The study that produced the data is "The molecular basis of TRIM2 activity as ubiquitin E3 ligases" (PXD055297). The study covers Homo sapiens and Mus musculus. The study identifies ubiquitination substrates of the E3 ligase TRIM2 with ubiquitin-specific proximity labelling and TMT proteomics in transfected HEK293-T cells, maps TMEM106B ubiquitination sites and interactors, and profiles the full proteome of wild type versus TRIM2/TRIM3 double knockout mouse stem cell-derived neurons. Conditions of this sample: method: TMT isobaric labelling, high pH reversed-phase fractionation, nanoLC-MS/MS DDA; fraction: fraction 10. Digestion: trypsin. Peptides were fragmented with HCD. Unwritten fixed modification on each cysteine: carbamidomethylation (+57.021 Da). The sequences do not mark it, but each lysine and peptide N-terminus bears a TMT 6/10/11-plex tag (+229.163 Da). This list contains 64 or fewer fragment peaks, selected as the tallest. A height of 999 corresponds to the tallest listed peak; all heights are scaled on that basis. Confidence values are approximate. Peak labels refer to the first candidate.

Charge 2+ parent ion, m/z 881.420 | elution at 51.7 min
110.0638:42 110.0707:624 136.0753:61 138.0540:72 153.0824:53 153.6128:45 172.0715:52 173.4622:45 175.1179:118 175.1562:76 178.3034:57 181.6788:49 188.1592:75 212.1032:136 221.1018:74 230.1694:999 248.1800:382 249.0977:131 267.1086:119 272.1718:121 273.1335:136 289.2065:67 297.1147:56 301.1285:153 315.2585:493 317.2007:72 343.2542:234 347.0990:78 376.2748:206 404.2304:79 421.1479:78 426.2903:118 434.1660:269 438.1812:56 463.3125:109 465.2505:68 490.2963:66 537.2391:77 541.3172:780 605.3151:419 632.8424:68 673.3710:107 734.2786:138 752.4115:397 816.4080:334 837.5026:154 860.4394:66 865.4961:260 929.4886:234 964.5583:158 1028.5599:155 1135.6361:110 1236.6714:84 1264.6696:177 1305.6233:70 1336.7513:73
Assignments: 110.0707 immonium H, 136.0753 immonium Y, 230.1694 whole tag, 315.2585 a(1), 343.2542 b(1), 426.2903 b(2)-CH4SO, 434.1660 y(3), 490.2963 b(2), 541.3172 b(3)-CH4SO, 605.3151 b(3), 734.2786 y(6), 752.4115 b(5)-CH4SO, 816.4080 b(5), 865.4961 b(6)-CH4SO, 929.4886 b(6), 964.5583 b(7)-CH4SO, 1028.5599 b(7), 1264.6696 b(10)-CH4SO
Proposed peptide: IM[Oxidation]DPNIVGNEHYD
Conf.: almost certain, 99%
Modified residues: oxidation on M2
Formula: C73[13C]4H117N18[15N]O26S
Matched intensity: 62%
Bond coverage: 7 of 12
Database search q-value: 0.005
From protein: ATP synthase F(1) complex catalytic subunit beta, mitochondrial (Atp5f1b, P56480)
Organism: Mus musculus
Measured neutral mass: 1760.825 Da
Cleavage: one end was not made by the enzyme
Order taken from the database: P4-N5, G8-E10, H11-D13